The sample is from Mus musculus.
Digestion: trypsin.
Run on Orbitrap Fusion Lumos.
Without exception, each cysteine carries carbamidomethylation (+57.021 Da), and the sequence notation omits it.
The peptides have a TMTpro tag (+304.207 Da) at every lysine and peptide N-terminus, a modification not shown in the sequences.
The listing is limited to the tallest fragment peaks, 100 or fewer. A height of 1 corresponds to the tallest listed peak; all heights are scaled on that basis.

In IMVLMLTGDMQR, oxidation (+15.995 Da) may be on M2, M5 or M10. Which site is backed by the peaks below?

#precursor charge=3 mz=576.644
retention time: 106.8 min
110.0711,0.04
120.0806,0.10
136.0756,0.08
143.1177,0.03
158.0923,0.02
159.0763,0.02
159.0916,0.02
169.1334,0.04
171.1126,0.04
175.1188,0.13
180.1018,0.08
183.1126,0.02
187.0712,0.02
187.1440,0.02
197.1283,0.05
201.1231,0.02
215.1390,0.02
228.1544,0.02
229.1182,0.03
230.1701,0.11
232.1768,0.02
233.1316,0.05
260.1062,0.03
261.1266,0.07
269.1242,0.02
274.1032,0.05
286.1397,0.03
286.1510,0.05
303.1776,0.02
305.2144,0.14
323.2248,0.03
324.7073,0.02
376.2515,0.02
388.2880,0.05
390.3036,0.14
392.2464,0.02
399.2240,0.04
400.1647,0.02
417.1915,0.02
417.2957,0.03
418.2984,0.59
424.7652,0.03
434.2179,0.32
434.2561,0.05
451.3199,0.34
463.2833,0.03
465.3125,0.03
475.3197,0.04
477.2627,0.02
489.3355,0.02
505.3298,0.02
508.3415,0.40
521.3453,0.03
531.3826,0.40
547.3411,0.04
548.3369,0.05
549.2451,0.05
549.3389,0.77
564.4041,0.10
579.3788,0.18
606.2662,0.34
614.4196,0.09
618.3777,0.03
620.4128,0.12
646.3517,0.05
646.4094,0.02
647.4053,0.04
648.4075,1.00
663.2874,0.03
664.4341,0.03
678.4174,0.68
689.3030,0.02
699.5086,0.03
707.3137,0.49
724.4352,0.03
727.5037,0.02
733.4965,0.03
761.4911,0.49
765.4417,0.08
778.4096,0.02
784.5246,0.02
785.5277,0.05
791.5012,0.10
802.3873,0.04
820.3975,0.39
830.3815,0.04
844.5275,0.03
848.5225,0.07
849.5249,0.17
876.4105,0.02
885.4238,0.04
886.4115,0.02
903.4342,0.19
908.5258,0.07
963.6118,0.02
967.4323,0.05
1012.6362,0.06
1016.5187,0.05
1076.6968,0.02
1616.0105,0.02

The ion evidence from b2 at 549.3389, b3 at 648.4075 and b4 at 761.4911 matches a modified M5 and not a modification on M2. The modification must be on M5, not on M10, to fit y5 at 606.2662, y6 at 707.3137 and y7 at 820.3975. Site = M5; peptide = IMVLM[Oxidation]LTGDMQR.

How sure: very strong
What each peak is: y1-17 158.0923, TG internal 159.0763, y1 175.1188, LT-28 internal 187.1440, LT-18 internal 197.1283, LT internal 215.1390, LM[Oxidation]-28 internal 233.1316, MQ internal 260.1062, LM[Oxidation] internal 261.1266, TGD internal 274.1032, y2-17 286.1510, y2 303.1776, intact tag 305.2144, a1 390.3036, y3-17 417.1915, b1 418.2984, y3 434.2179, a2 521.3453, y4 549.2451, b2 549.3389, y5 606.2662, a3 620.4128, b3 648.4075, y6-18 689.3030, y6 707.3137, a4 733.4965, b4 761.4911, y7-18 802.3873, y7 820.3975, b5-64 844.5275, y8-64 903.4342, b5 908.5258, y8 967.4323, y9-64 1016.5187
Looks chimeric with: ILM[Oxidation]LGLDAAGK, 3+, precursor 576.02. Ions: y1 451.3199, y2 508.3415, b2 531.3826, y3 579.3788, b3 678.4174, y5 765.4417, b4 791.5012, b5 848.5225